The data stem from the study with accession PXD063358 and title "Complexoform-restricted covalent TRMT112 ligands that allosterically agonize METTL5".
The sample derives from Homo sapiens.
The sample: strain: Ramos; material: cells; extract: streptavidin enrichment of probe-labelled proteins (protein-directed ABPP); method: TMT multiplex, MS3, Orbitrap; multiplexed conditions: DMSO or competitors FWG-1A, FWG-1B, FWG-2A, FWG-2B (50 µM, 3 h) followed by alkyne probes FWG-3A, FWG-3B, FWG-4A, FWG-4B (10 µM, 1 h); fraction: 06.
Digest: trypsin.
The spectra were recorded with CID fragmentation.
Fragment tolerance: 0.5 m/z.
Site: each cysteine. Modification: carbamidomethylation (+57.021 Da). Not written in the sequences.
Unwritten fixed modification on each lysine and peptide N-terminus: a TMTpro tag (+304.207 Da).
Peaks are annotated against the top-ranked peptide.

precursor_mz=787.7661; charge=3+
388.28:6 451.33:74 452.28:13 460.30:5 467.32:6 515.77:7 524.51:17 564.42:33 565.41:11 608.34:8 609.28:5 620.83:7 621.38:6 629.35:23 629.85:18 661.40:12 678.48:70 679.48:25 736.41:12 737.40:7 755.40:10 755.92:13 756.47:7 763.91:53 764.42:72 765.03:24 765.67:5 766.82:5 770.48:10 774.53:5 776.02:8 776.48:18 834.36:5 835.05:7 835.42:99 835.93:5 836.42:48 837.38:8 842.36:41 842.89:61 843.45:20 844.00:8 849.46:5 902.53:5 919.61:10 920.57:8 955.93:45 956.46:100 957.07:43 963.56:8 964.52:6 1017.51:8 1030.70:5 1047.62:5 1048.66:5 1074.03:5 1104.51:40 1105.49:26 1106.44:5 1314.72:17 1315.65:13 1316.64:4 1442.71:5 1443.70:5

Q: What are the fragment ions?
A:
b15^2	956.46
b5	835.42
y1	451.33
b4	764.42
y3	678.48
b13^2	842.89
y11^2	763.91
b8	1104.51
y2	564.42
b8 isotope	1105.49
y3 isotope	679.48
y8^2	629.35
b10	1314.72
y6^2	524.51
b10 isotope	1315.65
y1 isotope	452.28
a4	736.41
y3-NH3	661.40
y2 isotope	565.41
y11-NH3^2 or y11-H2O^2	755.40
y5	919.61
b11	1442.71
b11 isotope	1443.70
y6	1047.62
y5-NH3	902.53
y4-NH3	774.53
y5^2	460.30
y6-NH3	1030.70
y6 isotope	1048.66

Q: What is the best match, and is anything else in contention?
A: SQDEAPGDPIQQLNLK - almost certain

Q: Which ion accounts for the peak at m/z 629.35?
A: m/z 629.35 represents y8^2, namely the last 8 residues (PIQQLNLK), charge 2+.

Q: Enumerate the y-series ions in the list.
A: y1, y2, y3, y5, y6, y8 and y11.

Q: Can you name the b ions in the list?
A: b4, b5, b8, b10, b11, b13 and b15.

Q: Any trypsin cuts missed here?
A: No missed cleavages.